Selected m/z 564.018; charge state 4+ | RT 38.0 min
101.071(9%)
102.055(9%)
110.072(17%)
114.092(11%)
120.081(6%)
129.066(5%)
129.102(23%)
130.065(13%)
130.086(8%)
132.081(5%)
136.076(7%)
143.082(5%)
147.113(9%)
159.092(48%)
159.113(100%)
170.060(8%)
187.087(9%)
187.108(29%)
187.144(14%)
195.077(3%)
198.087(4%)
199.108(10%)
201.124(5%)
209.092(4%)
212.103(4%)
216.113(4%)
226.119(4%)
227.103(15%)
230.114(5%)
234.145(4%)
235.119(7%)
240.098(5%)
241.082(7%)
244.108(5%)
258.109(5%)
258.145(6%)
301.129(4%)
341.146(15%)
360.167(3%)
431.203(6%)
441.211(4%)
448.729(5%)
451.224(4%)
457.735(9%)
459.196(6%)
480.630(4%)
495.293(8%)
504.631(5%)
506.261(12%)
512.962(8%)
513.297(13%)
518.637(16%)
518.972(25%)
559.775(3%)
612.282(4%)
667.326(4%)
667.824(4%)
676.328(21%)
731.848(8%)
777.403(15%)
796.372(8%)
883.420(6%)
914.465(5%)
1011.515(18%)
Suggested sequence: SVASGGWQEPENPHTQRMNK
Match confidence: probable, 90%
Modified residues: none
Monoisotopic mass: 2252.0393 Da
Intensity explained: 68%
From protein: Dynactin subunit 4 (Dctn4, Q8CBY8)
Position in protein: 127-146
Organism: Mus musculus
Observed mass: 2252.043 Da
Stretches of unproven order: S1-V2, S4-E9, P10-N12, T15-N19
Peak assignments:
y_1 147.113
y_6 777.403
y_7 914.465
y_7 2+ 457.735
y_8 1011.515
y_8 2+ 506.261
y_11 2+ 676.328
y_11 3+ 451.224
b_2 187.108
b_3 258.145
y_1-H2O 129.102
y_1-NH3 130.086
y_7-H2O 2+ 448.729
y_11-H2O 2+ 667.326
y_12-H2O 2+ 731.848
y_13-NH3 2+ 796.372
b_6-H2O 441.211
a_2 159.113
EP-CO internal 199.108
EP-H2O internal 209.092
NP internal 212.103
GW-CO internal 216.113
EP internal 227.103
TQ internal 230.114
PH internal 235.119
QE-H2O internal 240.098
GW internal 244.108
QE internal 258.109
GGW internal 301.129
PEN internal 341.146
imm(Q) 101.071
imm(E) 102.055
imm(H) 110.072
imm(W) 159.092
y_11-H2O 2+ iso1 667.824

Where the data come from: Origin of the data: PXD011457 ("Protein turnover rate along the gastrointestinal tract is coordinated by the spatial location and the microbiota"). The sample analysed here came from Mus musculus. Conditions of this sample: fraction: SAX fraction pH 11. The protein sample was treated with trypsin for digestion. Fragmentation was carried out by HCD.